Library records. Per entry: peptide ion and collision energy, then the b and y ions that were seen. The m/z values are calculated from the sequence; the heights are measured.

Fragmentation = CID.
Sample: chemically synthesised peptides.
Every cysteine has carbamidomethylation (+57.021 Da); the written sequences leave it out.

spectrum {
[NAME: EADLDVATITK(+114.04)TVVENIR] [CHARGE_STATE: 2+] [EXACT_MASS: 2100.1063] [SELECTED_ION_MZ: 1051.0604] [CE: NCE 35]
316.114 0.01 = b3
402.246 0.13 = y3
429.198 0.01 = b4
531.289 0.33 = y4
544.225 0.07 = b5
587.333 0.03 = y9 2+
630.357 0.36 = y5
643.293 0.13 = b6
643.875 0.03 = y10 2+
694.399 0.02 = y11 2+
714.330 0.10 = b7
729.425 0.23 = y6
729.917 0.09 = y12 2+
779.452 0.17 = y13 2+
815.378 0.09 = b8
830.473 0.51 = y7
836.965 0.06 = y14 2+
893.507 0.16 = y15 2+
928.462 0.12 = b9
951.021 0.08 = y16 2+
986.539 0.04 = y17 2+
1029.510 0.08 = b10
1072.611 0.28 = y8
1173.659 1.00 = y9
1271.648 0.08 = b11
1286.743 0.31 = y10
1372.695 0.03 = b12
1387.790 0.49 = y11
1458.828 0.43 = y12
1471.764 0.05 = b13
1557.896 0.08 = y13
1570.832 0.09 = b14
1672.923 0.05 = y14
1699.875 0.06 = b15
1813.918 0.01 = b16
1927.002 0.03 = b17
}

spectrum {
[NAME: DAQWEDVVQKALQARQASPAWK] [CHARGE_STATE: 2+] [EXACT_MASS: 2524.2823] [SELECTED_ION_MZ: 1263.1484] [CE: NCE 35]
501.282 0.21 = y4
588.314 0.08 = y5
628.349 0.01 = y11 2+
630.252 0.05 = b5
659.351 0.03 = y6
727.915 0.04 = y13 2+
745.279 0.06 = b6
756.378 0.02 = b13 2+
787.410 0.03 = y7
791.944 0.02 = y14 2+
841.478 0.04 = y15 2+
844.347 0.15 = b7
869.947 0.02 = b15 2+
891.013 0.44 = y16 2+
943.511 0.25 = y8
948.526 0.17 = y17 2+
969.495 0.03 = b17 2+
1013.047 0.12 = y18 2+
1014.548 0.28 = y9
1061.537 0.02 = b19 2+
1071.474 0.04 = b9
1097.056 0.13 = b20 2+
1106.087 0.17 = y19 2+
1142.607 0.26 = y10
1170.116 0.02 = y20 2+
1190.096 0.27 = b21 2+
1199.569 0.49 = b10
1205.635 1.00 = y21 2+
1255.691 0.05 = y11
1270.606 0.05 = b11
1326.728 0.45 = y12
1383.690 0.07 = b12
1454.823 0.25 = y13
1511.749 0.04 = b13
1582.881 0.25 = y14
1681.950 0.15 = y15
1738.887 0.05 = b15
1781.018 0.05 = y16
1866.946 0.03 = b16
1896.045 0.03 = y17
1937.983 0.08 = b17
}

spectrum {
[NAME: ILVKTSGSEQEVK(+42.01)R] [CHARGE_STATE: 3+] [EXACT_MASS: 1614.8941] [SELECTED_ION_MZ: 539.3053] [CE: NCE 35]
175.119 0.05 = y1
222.650 0.02 = y3 2+
227.175 0.16 = b2
278.197 0.01 = b5 2+
287.171 0.01 = y4 2+
326.244 0.04 = b3
345.224 0.15 = y2
351.201 0.14 = y5 2+
393.740 0.01 = b8 2+
415.722 0.03 = y6 2+
444.293 0.36 = y3
454.339 0.02 = b4
458.261 0.12 = b9 2+
459.238 0.04 = y7 2+
487.749 0.03 = y8 2+
522.290 0.17 = b10 2+
531.265 0.03 = y9 2+
555.386 0.04 = b5
573.336 0.35 = y4
581.789 0.03 = y10 2+
586.812 0.35 = b11 2+
636.346 0.11 = b12 2+
642.419 0.04 = b6
645.836 0.12 = y11 2+
695.370 1.00 = y12 2+
699.440 0.04 = b7
701.394 0.20 = y5
721.398 0.18 = b13 2+
751.912 0.13 = y13 2+
786.472 0.05 = b8
830.437 0.01 = y6
915.515 0.11 = b9
917.469 0.01 = y7
1043.573 0.01 = b10
}

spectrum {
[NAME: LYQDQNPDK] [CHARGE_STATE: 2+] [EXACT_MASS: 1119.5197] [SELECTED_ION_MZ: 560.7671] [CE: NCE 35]
262.140 0.02 = y2
277.155 0.27 = b2
359.193 0.22 = y3
405.213 0.13 = b3
422.693 0.34 = y7 2+
473.235 0.15 = y4
504.225 0.25 = y8 2+
520.240 0.17 = b4
601.294 0.14 = y5
648.299 0.08 = b5
716.321 0.43 = y6
762.342 0.13 = b6
844.380 1.00 = y7
859.394 0.02 = b7
974.421 0.08 = b8
1007.443 0.05 = y8
}

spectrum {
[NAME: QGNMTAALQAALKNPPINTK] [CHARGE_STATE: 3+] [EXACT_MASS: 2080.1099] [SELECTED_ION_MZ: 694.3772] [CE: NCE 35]
248.160 0.01 = y2
300.130 0.04 = b3
335.200 0.03 = y6 2+
362.203 0.03 = y3
392.222 0.06 = y7 2+
431.171 0.04 = b4
456.269 0.06 = y8 2+
475.287 0.02 = y4
512.811 0.06 = y9 2+
532.218 0.03 = b5
548.330 0.05 = y10 2+
572.340 0.07 = y5
583.848 0.08 = y11 2+
603.255 0.02 = b6
647.878 0.12 = y12 2+
649.848 0.02 = b13 2+
669.393 0.39 = y6
674.293 0.04 = b7
704.420 0.19 = y13 2+
739.938 0.44 = y14 2+
775.457 1.00 = y15 2+
783.436 0.41 = y7
787.377 0.02 = b8
825.981 0.91 = y16 2+
860.464 0.02 = b17 2+
891.501 0.24 = y17 2+
911.531 0.08 = y8
915.435 0.02 = b9
917.486 0.04 = b18 2+
948.522 0.35 = y18 2+
968.009 0.04 = b19 2+
977.033 0.09 = y19 2+
986.472 0.01 = b10
1024.615 0.04 = y9
1057.510 0.01 = b11
1095.652 0.02 = y10
1166.689 0.01 = y11
1170.594 0.02 = b12
}

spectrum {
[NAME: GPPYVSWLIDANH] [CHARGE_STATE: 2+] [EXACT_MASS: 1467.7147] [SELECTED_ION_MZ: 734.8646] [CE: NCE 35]
252.134 0.04 = b3
270.120 0.02 = y2
341.157 0.07 = y3
341.680 0.02 = y6 2+
415.198 0.10 = b4
456.184 0.32 = y4
514.266 0.57 = b5
569.268 0.38 = y5
601.298 0.21 = b6
609.301 0.02 = y10 2+
657.828 0.22 = y11 2+
682.352 0.46 = y6
706.354 0.31 = y12 2+
787.377 0.16 = b7
868.431 0.35 = y7
900.461 0.28 = b8
955.463 1.00 = y8
1013.545 0.35 = b9
1054.532 0.23 = y9
1128.572 0.11 = b10
1199.609 0.04 = b11
1217.595 0.11 = y10
1313.652 0.05 = b12
1314.648 0.38 = y11
}

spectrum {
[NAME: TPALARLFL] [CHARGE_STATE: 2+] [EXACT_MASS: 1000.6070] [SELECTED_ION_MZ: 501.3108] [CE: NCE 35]
199.108 0.16 = b2
270.145 0.24 = b3
279.170 0.12 = y2
305.687 0.02 = b6 2+
362.229 0.10 = b7 2+
366.742 0.02 = y6 2+
383.229 0.21 = b4
392.254 0.02 = y3
402.261 0.07 = y7 2+
435.763 0.60 = b8 2+
450.787 1.00 = y8 2+
454.266 0.05 = b5
548.355 0.15 = y4
610.367 0.07 = b6
619.393 0.78 = y5
723.451 0.26 = b7
732.477 0.34 = y6
803.514 0.47 = y7
870.520 0.13 = b8
900.567 0.03 = y8
}

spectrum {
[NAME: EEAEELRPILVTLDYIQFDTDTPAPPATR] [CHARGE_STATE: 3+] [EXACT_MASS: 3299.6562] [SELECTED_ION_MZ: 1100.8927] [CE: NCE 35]
347.204 0.01 = y3
444.257 0.03 = y4
459.172 0.02 = b4
463.241 0.01 = y9 2+
541.309 0.59 = y5
571.278 0.02 = y11 2+
588.215 0.02 = b5
590.814 0.02 = b10 2+
612.346 0.04 = y6
640.348 0.02 = b11 2+
644.812 0.01 = y12 2+
690.872 0.04 = b12 2+
701.299 0.02 = b6
708.841 0.03 = y13 2+
709.399 0.58 = y7
747.414 0.02 = b13 2+
765.383 0.03 = y14 2+
804.928 0.05 = b14 2+
810.447 0.31 = y8
846.915 0.03 = y15 2+
857.400 0.10 = b7
886.459 0.16 = b15 2+
904.429 0.03 = y16 2+
925.474 0.15 = y9
943.001 0.08 = b16 2+
954.453 0.05 = b8
960.971 0.02 = y17 2+
1007.031 0.11 = b17 2+
1011.494 0.14 = y18 2+
1026.521 0.17 = y10
1061.029 0.07 = y19 2+
1067.537 0.08 = b9
1080.565 0.22 = b18 2+
1117.571 0.01 = y20 2+
1138.078 0.04 = b19 2+
1141.548 0.32 = y11
1174.113 0.02 = y21 2+
1180.621 0.09 = b10
1188.602 0.10 = b20 2+
1222.639 0.06 = y22 2+
1246.116 0.28 = b21 2+
1279.689 0.18 = b11
1288.617 0.31 = y12
1296.639 0.64 = b22 2+
1300.690 0.05 = y23 2+
1345.166 0.08 = b23 2+
1357.232 0.03 = y24 2+
1380.737 1.00 = b12
1416.675 0.12 = y13
1421.753 0.04 = y25 2+
1429.211 0.04 = b25 2+
1477.737 0.04 = b26 2+
1486.274 0.03 = y26 2+
1493.821 0.03 = b13
1513.256 0.05 = b27 2+
1521.793 0.03 = y27 2+
1529.759 0.07 = y14
1563.780 0.06 = b28 2+
1586.314 0.01 = y28 2+
1608.848 0.05 = b14
1771.911 0.03 = b15
1807.850 0.01 = y16
1884.995 0.05 = b16
}